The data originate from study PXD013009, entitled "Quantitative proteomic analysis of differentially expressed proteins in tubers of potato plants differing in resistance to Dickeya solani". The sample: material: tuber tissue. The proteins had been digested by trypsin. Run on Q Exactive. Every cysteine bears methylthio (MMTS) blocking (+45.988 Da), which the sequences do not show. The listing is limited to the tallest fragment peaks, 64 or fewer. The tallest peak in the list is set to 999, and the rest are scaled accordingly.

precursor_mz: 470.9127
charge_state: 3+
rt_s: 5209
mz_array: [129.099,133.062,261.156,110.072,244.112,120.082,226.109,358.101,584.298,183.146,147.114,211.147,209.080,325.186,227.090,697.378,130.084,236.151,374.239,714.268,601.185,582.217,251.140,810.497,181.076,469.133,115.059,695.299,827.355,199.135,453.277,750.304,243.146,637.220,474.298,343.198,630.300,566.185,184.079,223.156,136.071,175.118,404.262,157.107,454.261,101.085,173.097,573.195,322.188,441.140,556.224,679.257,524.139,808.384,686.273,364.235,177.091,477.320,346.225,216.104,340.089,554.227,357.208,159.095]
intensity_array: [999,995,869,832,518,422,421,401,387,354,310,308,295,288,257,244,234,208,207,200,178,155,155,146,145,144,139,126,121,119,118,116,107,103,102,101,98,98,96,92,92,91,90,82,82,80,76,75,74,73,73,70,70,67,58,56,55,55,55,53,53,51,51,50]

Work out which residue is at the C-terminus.
That is lysine (K).

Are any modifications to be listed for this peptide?
No reportable modification.

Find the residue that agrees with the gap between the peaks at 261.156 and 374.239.
Gap 113.083: leucine or isoleucine (L/I), residue mass 113.084.

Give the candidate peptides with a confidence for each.
DQCAHLLIPLNK (prob. 99%)

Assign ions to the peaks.
261.156 → y2
110.072 → immonium H
358.101 → internal-CAH
147.114 → y1
325.186 → internal-PLN
130.084 → y1-NH3
236.151 → y4²⁺
374.239 → y3
714.268 → b6
601.185 → b5
827.355 → b7
243.146 → y2-H2O
474.298 → y8²⁺
454.261 → y4-NH3
573.195 → a5
322.188 → internal-AHL
686.273 → a6
364.235 → internal-HLL
477.320 → internal-HLLI
357.208 → y3-NH3